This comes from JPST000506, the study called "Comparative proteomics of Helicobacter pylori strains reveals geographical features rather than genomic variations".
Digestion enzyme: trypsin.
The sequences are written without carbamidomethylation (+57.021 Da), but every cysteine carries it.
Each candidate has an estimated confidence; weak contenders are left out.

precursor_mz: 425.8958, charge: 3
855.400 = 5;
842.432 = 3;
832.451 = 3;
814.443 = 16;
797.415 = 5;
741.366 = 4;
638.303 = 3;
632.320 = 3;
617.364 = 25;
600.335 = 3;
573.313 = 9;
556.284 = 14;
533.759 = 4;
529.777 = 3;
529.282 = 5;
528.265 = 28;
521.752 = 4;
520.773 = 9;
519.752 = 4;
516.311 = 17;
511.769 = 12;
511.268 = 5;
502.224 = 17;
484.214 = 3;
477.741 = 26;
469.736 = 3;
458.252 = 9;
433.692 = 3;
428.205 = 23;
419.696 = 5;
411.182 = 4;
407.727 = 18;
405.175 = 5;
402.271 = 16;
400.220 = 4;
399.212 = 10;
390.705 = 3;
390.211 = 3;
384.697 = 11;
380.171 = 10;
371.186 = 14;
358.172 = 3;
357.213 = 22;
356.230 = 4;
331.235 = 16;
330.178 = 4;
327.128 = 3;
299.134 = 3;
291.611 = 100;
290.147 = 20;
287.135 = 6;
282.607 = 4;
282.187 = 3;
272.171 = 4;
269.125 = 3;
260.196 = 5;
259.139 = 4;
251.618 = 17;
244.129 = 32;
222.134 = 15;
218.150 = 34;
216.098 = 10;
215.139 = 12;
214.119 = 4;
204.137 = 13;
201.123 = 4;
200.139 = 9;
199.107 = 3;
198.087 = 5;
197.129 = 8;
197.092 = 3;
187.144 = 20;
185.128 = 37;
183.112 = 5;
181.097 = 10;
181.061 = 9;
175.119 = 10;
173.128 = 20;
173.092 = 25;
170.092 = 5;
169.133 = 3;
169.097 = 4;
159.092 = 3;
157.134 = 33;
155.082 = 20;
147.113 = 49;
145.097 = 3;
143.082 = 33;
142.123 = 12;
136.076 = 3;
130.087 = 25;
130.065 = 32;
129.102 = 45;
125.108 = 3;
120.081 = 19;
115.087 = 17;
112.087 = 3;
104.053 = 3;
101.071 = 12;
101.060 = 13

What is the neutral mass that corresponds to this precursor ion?
(m/z − 1.00728) × 3 = 1274.666 Da.

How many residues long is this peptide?
Length: 12 residues.

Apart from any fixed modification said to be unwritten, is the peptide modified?
No reportable modification.

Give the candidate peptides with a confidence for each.
  IAQMSQTNALAK (secure, 99%)

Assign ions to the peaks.
y1 (147.113); y2 (218.150); y3 (331.235); y4 (402.271); y5 (516.311); y6 (617.364); y8 (832.451); b2 (185.128); y1-H2O (129.102); y1-NH3 (130.087); y2-H2O (200.139); y2-NH3 (201.123); y6-NH3 (600.335); y8-H2O (814.443); y8-H2O++ (407.727); a2 (157.134); int TNA-H2O (269.125); int TNA (287.135); int TNAL (400.220); imm. Q (101.071); imm. M (104.053)